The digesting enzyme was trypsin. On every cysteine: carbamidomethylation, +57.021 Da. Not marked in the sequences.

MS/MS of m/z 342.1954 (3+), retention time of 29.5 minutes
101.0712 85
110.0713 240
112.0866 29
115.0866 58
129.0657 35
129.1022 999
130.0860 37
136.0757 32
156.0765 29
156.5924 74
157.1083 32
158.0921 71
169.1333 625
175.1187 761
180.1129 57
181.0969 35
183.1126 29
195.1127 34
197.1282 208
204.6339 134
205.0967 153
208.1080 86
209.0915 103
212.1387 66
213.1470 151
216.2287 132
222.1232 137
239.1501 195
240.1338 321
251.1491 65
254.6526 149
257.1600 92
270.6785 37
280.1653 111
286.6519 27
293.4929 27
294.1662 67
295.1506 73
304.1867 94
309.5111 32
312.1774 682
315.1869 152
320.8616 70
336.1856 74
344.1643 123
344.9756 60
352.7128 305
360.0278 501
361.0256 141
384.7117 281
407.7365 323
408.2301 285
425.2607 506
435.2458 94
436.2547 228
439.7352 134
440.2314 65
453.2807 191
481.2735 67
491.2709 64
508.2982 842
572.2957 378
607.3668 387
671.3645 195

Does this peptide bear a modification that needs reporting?
Yes. Reportable: oxidation on M5.

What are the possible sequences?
{"KQPVM[Oxidation]IHR": "99%"}

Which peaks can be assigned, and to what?
101.0712 immonium Q
110.0713 immonium H
112.0866 immonium R-NH3
156.5924 y2++
157.1083 y1-H2O
158.0921 y1-NH3
175.1187 y1
239.1501 b2-H2O
240.1338 b2-NH3
254.6526 y4-CH4SO++
257.1600 b2
286.6519 y4++
294.1662 y2-H2O
295.1506 y2-NH3
304.1867 y5-CH4SO++
312.1774 y2
320.8616 precursor-CH4SO+++
336.1856 y5++
344.1643 PVM[Oxidation] internal
352.7128 y6-CH4SO++
384.7117 y6++
408.2301 y3-NH3
425.2607 y3
436.2547 b4-NH3
440.2314 y7-NH3++
453.2807 b4
508.2982 y4-CH4SO
572.2957 y4
607.3668 y5-CH4SO
671.3645 y5